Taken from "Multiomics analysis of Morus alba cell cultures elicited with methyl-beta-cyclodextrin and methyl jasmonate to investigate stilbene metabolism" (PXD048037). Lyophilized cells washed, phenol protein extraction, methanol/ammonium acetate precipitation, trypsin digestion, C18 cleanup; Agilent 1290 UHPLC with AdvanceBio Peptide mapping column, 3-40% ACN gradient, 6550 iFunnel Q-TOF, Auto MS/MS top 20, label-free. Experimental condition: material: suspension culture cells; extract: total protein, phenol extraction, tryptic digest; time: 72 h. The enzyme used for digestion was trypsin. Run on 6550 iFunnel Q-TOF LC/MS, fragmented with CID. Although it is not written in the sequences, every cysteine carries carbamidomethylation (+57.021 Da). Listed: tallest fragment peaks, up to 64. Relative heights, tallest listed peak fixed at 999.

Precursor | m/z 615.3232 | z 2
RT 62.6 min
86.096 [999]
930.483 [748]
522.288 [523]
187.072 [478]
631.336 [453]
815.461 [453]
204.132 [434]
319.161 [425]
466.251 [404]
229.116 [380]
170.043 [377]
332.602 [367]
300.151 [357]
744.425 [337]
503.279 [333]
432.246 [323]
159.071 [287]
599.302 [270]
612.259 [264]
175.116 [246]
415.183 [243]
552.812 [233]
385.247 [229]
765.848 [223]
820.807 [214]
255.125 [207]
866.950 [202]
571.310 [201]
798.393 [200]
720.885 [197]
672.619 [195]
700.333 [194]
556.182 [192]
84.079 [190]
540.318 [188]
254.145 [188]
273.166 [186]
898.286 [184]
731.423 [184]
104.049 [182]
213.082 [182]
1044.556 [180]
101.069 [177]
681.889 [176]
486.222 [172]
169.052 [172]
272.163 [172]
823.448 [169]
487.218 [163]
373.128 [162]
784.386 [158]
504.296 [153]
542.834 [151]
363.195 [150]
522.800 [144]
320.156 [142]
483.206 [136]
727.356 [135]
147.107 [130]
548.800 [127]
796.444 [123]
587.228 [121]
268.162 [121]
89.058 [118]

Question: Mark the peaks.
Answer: 204.132 is y2 +GK, 319.161 is y3 +D, 432.246 is y4 +L, 503.279 is y5 +A, 631.336 is y6 +Q, 744.425 is y7 +I, 815.461 is y8 +A, 930.483 is y9 +D, 522.288 is y10^2 +L, 187.072 is b2 +DA, 300.151 is b3 +L, 415.183 is b4 +D, 486.222 is b5 +A, 599.302 is b6 +I, 727.356 is b7 +Q, 798.393 is b8 +A, 548.800 is y11-18^2, 272.163 is a3, 571.310 is a6, 229.116 is int. LD, 86.096 is imm L/I

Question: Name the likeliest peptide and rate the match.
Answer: DALDAIQALDGK (99%)

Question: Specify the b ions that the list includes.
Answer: b2, b3, b4, b5, b6, b7 and b8.

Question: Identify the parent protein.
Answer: Serine/arginine-rich splicing factor 7 (L484_027802, W9RD44, Morus notabilis), residues 50 to 61.